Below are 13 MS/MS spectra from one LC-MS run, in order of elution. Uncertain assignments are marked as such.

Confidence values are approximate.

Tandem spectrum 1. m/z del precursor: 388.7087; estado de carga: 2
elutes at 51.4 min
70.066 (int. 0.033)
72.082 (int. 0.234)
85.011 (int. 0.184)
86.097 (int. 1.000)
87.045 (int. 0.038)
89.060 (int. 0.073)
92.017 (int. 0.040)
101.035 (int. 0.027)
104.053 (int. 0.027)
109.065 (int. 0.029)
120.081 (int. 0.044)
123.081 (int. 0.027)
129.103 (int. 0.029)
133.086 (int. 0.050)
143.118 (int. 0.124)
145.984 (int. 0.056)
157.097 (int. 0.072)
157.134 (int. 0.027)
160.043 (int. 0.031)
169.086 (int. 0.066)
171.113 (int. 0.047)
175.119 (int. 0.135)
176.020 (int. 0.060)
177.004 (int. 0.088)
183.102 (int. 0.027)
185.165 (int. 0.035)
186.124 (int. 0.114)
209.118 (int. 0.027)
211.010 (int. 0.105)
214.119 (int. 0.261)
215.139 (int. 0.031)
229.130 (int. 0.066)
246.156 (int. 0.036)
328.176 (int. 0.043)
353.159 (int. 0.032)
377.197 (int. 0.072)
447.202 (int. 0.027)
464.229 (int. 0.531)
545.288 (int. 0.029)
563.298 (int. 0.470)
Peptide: [Carbamyl]-GIVSMAR 85%
Molecular formula: C31H57N11O10S | Theoretical neutral mass: 775.4011 Da | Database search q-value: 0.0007 | Residues the ladder does not order: none
Assigned peaks: y1 (175.119), y2 (246.156), y3 (377.197), y4 (464.229), y5 (563.298), b1 (101.035), b2 (214.119), y2-NH3 (229.130), y4-NH3 (447.202), y5-H2O (545.288), a2 (186.124), imm. V (72.082), imm. L/I (86.097), imm. M (104.053)

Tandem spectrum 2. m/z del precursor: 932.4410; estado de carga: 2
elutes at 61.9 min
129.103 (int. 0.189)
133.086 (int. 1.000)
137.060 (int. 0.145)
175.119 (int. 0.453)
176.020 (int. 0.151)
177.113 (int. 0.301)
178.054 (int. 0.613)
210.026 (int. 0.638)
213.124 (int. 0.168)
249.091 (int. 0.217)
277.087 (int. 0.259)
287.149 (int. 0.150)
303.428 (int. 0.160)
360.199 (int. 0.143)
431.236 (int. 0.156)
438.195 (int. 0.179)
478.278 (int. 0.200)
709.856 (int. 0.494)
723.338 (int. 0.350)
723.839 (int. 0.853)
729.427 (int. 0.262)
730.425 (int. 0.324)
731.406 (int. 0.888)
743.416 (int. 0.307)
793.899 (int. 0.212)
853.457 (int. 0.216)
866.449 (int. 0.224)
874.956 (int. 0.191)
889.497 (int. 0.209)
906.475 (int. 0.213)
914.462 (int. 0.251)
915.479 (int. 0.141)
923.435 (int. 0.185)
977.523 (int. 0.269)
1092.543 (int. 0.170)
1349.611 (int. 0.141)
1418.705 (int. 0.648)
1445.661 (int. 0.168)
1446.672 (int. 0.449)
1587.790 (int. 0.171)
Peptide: M[Oxidation]EPAPTQDAYGGVVAANR with an M+1 precursor 99%
Molecular formula: C78H123N23O28S | Theoretical neutral mass: 1861.8629 Da | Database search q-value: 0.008 | Source protein: Putative ABC-type transport system, auxiliary component (NITINOP_0651, A0A0S4KR38) | Residues the ladder does not order: M1-E2, P3-A4, P5-Q7, G11-V14, A16-N17
Assigned peaks: y1 (175.119), y3 (360.199), y4 (431.236), y8 (743.416), y9 (906.475), y10 (977.523), y11 (1092.543), y14 (1418.705), y14 2+ (709.856), y16 2+ (793.899), b2 (277.087), a2 (249.091), p-NH3 2+ (923.435)

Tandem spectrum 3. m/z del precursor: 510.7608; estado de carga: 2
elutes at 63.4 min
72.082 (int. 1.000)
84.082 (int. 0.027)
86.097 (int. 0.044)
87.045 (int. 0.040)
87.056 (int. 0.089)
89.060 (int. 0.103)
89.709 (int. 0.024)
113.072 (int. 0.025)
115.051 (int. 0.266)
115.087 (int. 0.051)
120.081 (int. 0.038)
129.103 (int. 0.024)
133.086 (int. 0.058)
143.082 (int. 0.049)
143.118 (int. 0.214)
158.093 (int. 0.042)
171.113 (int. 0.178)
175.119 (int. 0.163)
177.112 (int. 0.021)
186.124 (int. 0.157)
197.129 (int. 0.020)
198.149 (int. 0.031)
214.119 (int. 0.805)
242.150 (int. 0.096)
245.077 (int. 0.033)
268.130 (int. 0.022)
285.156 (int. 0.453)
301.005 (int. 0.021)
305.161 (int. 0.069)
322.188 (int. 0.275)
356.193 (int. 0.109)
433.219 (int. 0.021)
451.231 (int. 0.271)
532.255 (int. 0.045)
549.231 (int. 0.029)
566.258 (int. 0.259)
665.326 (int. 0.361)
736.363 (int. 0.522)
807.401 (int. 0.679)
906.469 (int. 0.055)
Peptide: [Carbamyl]-AVAAVDEFR 90%
Molecular formula: C44H69N13O15 | Theoretical neutral mass: 1019.5036 Da | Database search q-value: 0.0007 | Source protein: Outer membrane protein OprM (oprM, A0A0S4KS28) | Residues the ladder does not order: none
Assigned peaks: y1 (175.119), y2 (322.188), y3 (451.231), y4 (566.258), y5 (665.326), y6 (736.363), y7 (807.401), y8 (906.469), b1 (115.051), b2 (214.119), b3 (285.156), b4 (356.193), y1-NH3 (158.093), y2-NH3 (305.161), y3-H2O (433.219), y4-NH3 (549.231), a1 (87.056), a2 (186.124), int AA-CO (115.087), int AA (143.082), int VA-CO (143.118), int VA (171.113), int VAA (242.150), int DE (245.077), imm. V (72.082), imm. F (120.081)

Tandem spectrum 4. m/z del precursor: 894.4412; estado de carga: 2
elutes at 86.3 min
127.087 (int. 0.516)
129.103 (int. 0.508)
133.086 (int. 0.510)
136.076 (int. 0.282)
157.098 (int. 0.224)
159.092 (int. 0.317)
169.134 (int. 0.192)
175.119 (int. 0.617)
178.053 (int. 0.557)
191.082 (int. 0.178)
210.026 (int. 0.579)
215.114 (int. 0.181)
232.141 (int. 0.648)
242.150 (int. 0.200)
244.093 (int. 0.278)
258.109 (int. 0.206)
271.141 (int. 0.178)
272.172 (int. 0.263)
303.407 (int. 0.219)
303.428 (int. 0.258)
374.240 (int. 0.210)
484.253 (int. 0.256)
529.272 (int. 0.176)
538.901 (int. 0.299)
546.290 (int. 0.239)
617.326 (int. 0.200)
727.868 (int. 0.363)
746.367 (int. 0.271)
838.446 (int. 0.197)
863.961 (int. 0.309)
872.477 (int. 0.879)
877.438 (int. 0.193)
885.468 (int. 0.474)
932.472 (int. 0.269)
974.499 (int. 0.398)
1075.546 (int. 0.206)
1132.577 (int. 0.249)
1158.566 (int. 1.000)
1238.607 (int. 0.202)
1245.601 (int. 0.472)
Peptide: ALGGGWSPESVEAGDGGIK with an M+1 precursor 90%
Molecular formula: C77H119N21O28 | Theoretical neutral mass: 1785.8533 Da | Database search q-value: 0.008 | Source protein: Outer membrane protein OprM (oprM, A0A0S4KS28) | Residues the ladder does not order: A1-G3, G4-W6, P8-E9, S10-V11, G14-D15, G16-K19
Assigned peaks: y4 (374.240), y6 (546.290), y7 (617.326), y8 (746.367), y10 (932.472), y12 (1158.566), y13 (1245.601), b3 (242.150), y1-H2O (129.103), int AGD (244.093), int EAG (258.109), imm. W (159.092)

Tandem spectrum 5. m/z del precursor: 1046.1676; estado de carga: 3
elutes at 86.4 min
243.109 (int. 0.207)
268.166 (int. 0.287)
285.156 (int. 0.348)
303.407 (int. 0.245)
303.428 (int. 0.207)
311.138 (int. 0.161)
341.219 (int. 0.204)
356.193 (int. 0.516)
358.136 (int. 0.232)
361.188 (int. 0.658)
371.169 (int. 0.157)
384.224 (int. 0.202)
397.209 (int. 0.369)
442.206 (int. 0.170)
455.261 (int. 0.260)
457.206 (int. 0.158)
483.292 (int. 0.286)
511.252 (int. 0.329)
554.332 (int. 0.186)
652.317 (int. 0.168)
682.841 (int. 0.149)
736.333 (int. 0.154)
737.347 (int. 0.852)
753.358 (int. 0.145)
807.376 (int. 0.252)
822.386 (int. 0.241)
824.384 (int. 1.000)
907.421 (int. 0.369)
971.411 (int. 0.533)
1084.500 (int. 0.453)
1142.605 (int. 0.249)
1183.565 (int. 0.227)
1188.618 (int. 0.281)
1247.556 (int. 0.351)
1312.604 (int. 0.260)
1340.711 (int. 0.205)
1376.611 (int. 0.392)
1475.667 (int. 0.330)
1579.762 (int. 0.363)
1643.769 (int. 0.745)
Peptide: NVFYTGAAVNQQAQPAVEYLM[Oxidation]SPEGGSYK with an M+1 precursor 90%
Molecular formula: C139H207N35O46S | Theoretical neutral mass: 3134.4655 Da | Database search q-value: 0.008 | Source protein: Urea ABC transporter, urea binding protein UrtA (urtA, A0A0S4KYR4) | Residues the ladder does not order: N1-F3, Y4-A7, A8-Q14, P15-A16, M21-S22, P23-E24, S27-K29
Assigned peaks: y3 (397.209), y5 (511.252), y7 (737.347), y9 (971.411), y10 (1084.500), y11 (1247.556), y12 (1376.611), y13 (1475.667), y15 (1643.769), y15 2+ (822.386), b3 (361.188), b7 (753.358), y9-CH4SO (907.421), y11-CH4SO (1183.565), y12-CH4SO (1312.604), y15-CH4SO (1579.762), b7-NH3 (736.333), b8-NH3 (807.376), int NQ (243.109), int PAV (268.166), int AVN (285.156), int FY (311.138), int AAVN (356.193), int NQQ (371.169), int NQQA (442.206)

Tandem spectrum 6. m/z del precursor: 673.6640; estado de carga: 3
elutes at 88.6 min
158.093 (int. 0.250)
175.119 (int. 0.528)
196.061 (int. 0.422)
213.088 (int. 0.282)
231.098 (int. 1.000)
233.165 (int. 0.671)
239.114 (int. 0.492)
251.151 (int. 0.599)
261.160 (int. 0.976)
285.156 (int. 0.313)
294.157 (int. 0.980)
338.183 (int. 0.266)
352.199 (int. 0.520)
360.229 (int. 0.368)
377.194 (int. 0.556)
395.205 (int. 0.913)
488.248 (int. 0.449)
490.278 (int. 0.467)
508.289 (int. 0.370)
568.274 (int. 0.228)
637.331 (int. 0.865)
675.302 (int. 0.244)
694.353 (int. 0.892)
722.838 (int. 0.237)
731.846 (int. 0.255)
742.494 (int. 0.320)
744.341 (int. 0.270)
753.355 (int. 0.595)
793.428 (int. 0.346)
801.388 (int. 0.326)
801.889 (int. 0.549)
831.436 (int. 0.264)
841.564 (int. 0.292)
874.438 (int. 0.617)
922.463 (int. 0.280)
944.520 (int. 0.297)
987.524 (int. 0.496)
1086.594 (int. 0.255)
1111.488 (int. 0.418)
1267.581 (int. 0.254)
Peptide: [Carbamyl]-IHTIEGVEETDTHIVADP 90%
Molecular formula: C86H135N23O33 | Theoretical neutral mass: 2017.9593 Da | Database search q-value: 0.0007 | Source protein: Putative Regulator protein, AsnC family (NITINOP_2106, A0A0S4KX35) | Residues the ladder does not order: I1-H2, E9-D11, T12-H13, I14-A16, D17-P18
Assigned peaks: y2 (231.098), b2 (294.157), b3 (395.205), b4 (508.289), b5 (637.331), b6 (694.353), b7 (793.428), b8 (922.463), b11 (1267.581), b13 2+ (753.355), y2-H2O (213.088), b3-H2O (377.194), b4-H2O (490.278), b13-H2O 2+ (744.341), int HT (239.114), int HI (251.151), int HTI (352.199)

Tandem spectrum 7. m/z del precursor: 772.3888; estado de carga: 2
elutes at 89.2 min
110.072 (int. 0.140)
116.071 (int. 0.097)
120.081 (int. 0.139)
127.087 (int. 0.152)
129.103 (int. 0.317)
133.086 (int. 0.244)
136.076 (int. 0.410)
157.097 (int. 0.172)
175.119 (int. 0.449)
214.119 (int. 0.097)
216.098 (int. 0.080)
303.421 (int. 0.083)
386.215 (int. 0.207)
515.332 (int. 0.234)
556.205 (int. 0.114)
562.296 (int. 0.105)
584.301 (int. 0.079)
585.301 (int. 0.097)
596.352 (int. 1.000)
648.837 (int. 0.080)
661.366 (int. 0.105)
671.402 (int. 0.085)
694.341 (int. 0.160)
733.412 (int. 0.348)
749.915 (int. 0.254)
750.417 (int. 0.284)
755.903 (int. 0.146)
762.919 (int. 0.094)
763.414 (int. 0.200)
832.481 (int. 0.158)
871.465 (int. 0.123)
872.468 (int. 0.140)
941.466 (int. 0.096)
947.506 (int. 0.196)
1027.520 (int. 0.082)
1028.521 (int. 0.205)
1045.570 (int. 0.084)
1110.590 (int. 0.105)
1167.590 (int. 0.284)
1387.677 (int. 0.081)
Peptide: [Carbamyl]-IGYGYDVHPLGPGR 85%
Molecular formula: C70H102N20O20 | Theoretical neutral mass: 1542.7579 Da | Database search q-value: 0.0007 | Source protein: 2-C-methyl-D-erythritol 2,4-cyclodiphosphate synthase (ispF, A0A0S4KXW8) | Residues the ladder does not order: G4-Y5, P9-L10, G11-G13
Assigned peaks: y1 (175.119), y4 (386.215), y6 (596.352), y7 (733.412), y8 (832.481), y9 (947.506), y11 (1167.590), y11 2+ (584.301), y13 (1387.677), y13 2+ (694.341), b1 (157.097), b2 (214.119), a1 (129.103), imm. H (110.072), imm. Y (136.076)

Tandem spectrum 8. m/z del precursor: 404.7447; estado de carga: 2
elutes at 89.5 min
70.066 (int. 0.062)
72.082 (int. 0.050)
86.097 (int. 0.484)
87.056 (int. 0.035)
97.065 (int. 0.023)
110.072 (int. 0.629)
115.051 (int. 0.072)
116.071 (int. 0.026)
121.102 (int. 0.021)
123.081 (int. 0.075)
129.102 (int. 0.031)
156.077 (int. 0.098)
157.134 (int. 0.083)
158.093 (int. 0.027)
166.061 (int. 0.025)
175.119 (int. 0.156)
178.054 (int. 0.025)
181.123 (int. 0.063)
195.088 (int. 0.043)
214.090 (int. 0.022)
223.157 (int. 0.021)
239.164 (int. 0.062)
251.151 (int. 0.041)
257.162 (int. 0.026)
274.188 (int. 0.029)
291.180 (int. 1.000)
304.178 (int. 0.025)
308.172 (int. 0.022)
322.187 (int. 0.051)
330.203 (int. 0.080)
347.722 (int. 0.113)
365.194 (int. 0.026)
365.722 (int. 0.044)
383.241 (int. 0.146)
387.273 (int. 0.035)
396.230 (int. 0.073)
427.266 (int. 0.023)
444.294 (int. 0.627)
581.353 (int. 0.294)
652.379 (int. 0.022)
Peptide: [Carbamyl]-ALHGLVR 85%
Molecular formula: C35H61N13O9 | Theoretical neutral mass: 807.4715 Da | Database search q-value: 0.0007 | Source protein: Large ribosomal subunit protein uL6 (rplF, A0A0S4KQK0) | Residues the ladder does not order: none
Assigned peaks: y1 (175.119), y2 (274.188), y3 (387.273), y4 (444.294), y5 (581.353), y5 2+ (291.180), y6 2+ (347.722), b1 (115.051), b3 (365.194), y1-NH3 (158.093), y2-NH3 (257.162), y4-NH3 (427.266), a1 (87.056), p-NH3 2+ (396.230), int HG (195.088), int LH-CO (223.157), int LH (251.151), int LHG (308.172), imm. V (72.082), imm. L/I (86.097), imm. H (110.072)

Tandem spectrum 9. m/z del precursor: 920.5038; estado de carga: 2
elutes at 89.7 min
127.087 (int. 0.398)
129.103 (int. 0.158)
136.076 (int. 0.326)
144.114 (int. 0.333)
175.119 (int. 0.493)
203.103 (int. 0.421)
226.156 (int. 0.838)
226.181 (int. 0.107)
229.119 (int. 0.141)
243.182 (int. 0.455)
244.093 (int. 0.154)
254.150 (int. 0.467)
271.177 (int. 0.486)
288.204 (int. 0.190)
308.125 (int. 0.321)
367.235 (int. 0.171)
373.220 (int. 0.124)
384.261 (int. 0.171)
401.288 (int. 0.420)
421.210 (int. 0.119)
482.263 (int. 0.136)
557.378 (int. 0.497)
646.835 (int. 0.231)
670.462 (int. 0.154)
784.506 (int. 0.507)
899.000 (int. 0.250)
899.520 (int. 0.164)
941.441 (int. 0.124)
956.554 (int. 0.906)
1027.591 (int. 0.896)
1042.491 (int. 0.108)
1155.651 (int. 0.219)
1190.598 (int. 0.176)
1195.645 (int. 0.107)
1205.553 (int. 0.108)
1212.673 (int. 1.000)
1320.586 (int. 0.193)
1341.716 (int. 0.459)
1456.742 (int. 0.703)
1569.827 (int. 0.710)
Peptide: [Carbamyl]-KVLDEGQAGDNIGVLLR 90%
Molecular formula: C78H134N24O27 | Theoretical neutral mass: 1838.9850 Da | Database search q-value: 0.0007 | Source protein: Elongation factor Tu (tufB, A0A0S4KU72) | Residues the ladder does not order: K1-V2, G9-D10, G13-V14
Assigned peaks: y1 (175.119), y2 (288.204), y3 (401.288), y5 (557.378), y6 (670.462), y7 (784.506), y9 (956.554), y10 (1027.591), y11 (1155.651), y12 (1212.673), y13 (1341.716), y14 (1456.742), y15 (1569.827), b2 (271.177), b3 (384.261), y12-NH3 (1195.645), b2-NH3 (254.150), b3-NH3 (367.235), b4-NH3 (482.263), a1 (144.114), a2 (243.182), int LD (229.119), int AGD (244.093)

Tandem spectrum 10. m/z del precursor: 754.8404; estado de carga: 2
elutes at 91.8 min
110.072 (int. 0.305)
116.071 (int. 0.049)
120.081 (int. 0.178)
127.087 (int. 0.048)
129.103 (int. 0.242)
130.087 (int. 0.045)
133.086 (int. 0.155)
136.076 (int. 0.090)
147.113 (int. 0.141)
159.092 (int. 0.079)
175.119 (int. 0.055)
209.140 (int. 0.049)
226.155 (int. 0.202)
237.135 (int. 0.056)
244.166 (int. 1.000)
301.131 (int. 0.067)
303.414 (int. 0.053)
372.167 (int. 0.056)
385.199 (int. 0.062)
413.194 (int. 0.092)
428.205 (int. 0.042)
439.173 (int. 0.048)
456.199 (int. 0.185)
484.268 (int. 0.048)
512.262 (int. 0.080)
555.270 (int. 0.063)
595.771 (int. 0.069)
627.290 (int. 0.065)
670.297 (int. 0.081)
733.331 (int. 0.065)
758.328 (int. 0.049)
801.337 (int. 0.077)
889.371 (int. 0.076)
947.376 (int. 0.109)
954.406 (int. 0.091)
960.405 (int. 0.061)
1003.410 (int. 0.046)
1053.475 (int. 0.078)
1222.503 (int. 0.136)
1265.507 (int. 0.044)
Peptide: [Carbamyl]-AGFHVDMMAFDPK 65%
Assigned peaks: y1 (147.113), y2 (244.166), y8 (954.406), y9 (1053.475), y10 2+ (595.771), b4 (456.199), b5 (555.270), b6 (670.297), b7 (801.337), b9 (1003.410), b11 (1265.507), y1-H2O (129.103), y1-NH3 (130.087), y2-H2O (226.155), b3-H2O (301.131), a4 (428.205), int HV-CO (209.140), int HV (237.135), imm. H (110.072), imm. F (120.081)

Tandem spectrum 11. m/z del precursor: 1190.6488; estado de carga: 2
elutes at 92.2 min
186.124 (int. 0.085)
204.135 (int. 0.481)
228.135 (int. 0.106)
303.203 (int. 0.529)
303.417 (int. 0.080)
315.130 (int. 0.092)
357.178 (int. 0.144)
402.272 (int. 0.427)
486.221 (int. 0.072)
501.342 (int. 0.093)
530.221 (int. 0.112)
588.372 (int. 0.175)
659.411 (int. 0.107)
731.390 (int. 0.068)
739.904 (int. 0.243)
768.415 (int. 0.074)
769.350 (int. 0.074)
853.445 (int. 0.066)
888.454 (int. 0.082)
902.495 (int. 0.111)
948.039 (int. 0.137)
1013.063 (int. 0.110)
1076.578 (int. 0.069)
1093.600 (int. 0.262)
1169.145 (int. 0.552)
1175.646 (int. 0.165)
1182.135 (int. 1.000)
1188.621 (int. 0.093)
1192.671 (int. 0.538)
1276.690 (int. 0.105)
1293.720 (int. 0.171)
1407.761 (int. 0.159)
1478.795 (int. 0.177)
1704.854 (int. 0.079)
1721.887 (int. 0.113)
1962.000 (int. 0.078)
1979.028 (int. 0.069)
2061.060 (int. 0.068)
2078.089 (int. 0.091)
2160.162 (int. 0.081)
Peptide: [Carbamyl]-ALEEPIRQIVTNAGGEASVVVGK 35%
Assigned peaks: y2 (204.135), y3 (303.203), y4 (402.272), y5 (501.342), y6 (588.372), y7 (659.411), y10 (902.495), y13 (1188.621), y19 2+ (948.039), b2 (228.135), b3 (357.178), b4 (486.221), b9 (1093.600), b10 (1192.671), b11 (1293.720), b12 (1407.761), b13 (1478.795), b13 2+ (739.904), b14 2+ (768.415), b16 (1721.887), b19 (1979.028), b20 (2078.089), y2-H2O (186.124), b9-NH3 (1076.578), b10-NH3 (1175.646), b11-NH3 (1276.690), b13-NH3 2+ (731.390), b16-NH3 (1704.854), b17-NH3 2+ (888.454), b19-NH3 (1962.000), b20-NH3 (2061.060), p-NH3 2+ (1182.135), int AGGE (315.130)

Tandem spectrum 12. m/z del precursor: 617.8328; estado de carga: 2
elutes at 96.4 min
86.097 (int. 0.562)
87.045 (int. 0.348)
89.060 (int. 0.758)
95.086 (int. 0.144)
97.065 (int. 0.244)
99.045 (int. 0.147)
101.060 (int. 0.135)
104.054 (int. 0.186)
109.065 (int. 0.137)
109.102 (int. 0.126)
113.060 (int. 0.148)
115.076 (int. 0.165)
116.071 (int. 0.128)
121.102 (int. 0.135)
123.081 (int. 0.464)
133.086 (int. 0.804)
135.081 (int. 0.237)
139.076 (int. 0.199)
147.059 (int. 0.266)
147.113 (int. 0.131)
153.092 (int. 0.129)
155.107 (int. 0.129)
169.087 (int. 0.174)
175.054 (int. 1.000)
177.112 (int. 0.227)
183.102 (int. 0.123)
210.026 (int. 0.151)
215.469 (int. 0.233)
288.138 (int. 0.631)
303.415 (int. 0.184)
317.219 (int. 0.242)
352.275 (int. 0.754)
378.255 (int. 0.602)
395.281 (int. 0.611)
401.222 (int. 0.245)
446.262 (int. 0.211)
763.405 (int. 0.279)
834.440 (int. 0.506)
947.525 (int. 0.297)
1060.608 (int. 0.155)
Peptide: [Carbamyl]-MILASMVEGLK 90%
Molecular formula: C53H95N13O16S2 | Theoretical neutral mass: 1233.6461 Da | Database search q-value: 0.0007 | Source protein: Phosphoribosylformylglycinamidine synthase subunit PurQ (purQ, A0A0S4KUB2) | Residues the ladder does not order: S5-V7, G9-L10
Assigned peaks: y1 (147.113), y3 (317.219), y4 (446.262), y7 (763.405), y8 (834.440), y9 (947.525), y10 (1060.608), b1 (175.054), b2 (288.138), b3 (401.222), a1 (147.059), imm. L/I (86.097), imm. M (104.054)

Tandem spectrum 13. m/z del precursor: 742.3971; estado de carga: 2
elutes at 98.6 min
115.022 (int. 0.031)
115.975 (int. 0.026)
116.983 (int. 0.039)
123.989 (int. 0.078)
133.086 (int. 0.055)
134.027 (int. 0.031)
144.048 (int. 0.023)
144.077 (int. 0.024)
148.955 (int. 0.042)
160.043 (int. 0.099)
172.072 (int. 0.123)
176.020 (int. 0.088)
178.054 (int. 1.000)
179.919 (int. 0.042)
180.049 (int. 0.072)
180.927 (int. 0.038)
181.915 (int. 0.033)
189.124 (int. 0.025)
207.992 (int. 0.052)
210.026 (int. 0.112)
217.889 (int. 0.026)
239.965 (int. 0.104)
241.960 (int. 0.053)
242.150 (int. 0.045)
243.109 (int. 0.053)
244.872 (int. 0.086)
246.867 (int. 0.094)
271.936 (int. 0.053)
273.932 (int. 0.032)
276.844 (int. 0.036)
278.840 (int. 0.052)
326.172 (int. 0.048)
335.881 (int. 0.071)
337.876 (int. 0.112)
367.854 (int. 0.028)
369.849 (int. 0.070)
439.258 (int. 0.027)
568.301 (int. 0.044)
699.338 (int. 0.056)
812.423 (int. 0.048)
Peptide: unknown

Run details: Sample from Candidatus Nitrospira inopinata. Peptides were generated by digestion with trypsin. The spectra come from Q Exactive HF, and fragmentation was by HCD.